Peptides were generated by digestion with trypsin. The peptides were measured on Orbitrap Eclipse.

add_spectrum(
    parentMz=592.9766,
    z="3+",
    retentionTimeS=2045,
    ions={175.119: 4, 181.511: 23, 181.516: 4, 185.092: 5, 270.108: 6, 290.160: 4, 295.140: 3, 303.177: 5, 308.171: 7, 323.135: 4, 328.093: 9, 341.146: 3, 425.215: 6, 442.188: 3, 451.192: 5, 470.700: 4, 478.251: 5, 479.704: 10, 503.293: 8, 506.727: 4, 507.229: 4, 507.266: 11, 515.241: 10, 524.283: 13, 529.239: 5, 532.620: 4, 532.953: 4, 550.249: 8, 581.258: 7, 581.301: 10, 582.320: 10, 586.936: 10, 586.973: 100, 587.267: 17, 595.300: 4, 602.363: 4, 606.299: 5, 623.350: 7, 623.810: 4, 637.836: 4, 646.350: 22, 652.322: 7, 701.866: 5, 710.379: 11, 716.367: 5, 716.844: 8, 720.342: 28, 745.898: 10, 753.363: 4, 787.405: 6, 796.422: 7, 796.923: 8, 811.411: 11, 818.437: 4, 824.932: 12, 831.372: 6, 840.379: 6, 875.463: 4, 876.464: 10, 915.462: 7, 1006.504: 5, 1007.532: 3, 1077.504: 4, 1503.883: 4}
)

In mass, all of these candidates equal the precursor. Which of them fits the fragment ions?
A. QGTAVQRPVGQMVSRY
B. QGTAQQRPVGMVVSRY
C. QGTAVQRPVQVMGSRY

The answer is B. b and y ion matches: 6 for A, 11 for B and 5 for C.

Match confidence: 99%
Fragment matches: 586.973 (precursor-H2O+++); 646.350 (y11++); 524.283 (y4); 824.932 (y15++); 710.379 (y12++); 811.411 (y7); 582.320 (y10++); 745.898 (y13++); 796.923 (y14++ M+1); 623.350 (y5); 796.422 (y14++); 425.215 (y3); 270.108 (b3-NH3); 303.177 (y5-H2O++); 1006.504 (b10-NH3); 701.866 (y12-NH3++); 637.836 (y11-NH3++); 753.363 (b7-NH3); 341.146 (b4-NH3); 1007.532 (y9)